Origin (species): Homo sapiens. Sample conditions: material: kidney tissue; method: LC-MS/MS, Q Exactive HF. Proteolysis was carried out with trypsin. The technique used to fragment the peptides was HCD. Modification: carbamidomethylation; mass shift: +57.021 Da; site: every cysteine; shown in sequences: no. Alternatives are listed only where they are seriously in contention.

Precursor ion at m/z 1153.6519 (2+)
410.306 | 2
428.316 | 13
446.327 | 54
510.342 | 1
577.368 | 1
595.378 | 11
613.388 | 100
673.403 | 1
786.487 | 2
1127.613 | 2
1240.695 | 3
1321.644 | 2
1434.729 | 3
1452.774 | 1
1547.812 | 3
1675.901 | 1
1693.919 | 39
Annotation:
| m/z | ion |
|---|---|
| 510.342 | y4 |
| 673.403 | y5 +Y |
| 786.487 | y6 +L |
| 1127.613 | y9 +PED |
| 1240.695 | y10 +L |
| 1452.774 | y12 +PD |
| 1693.919 | y15 +GLA |
| 1675.901 | y15-H2O |
First choice: [+43.0058]-ILKSKGLAPDLPEDLYHLIK (prob. 90%)
Formula: C107H176N26O30 | Theoretical neutral mass: 2305.3046 Da | Precursor mass error: -6.6 ppm | Explained intensity: 21% | Cleavages seen: 7 of 19 | Source protein: Small ribosomal subunit protein uS15 (RPS13, P62277) | Protein's organism: Homo sapiens | Neutral mass: 2305.289 Da | Residues whose order the peaks leave open: I1-K5, G6-A8, P9-D10, P12-D14, H17-K20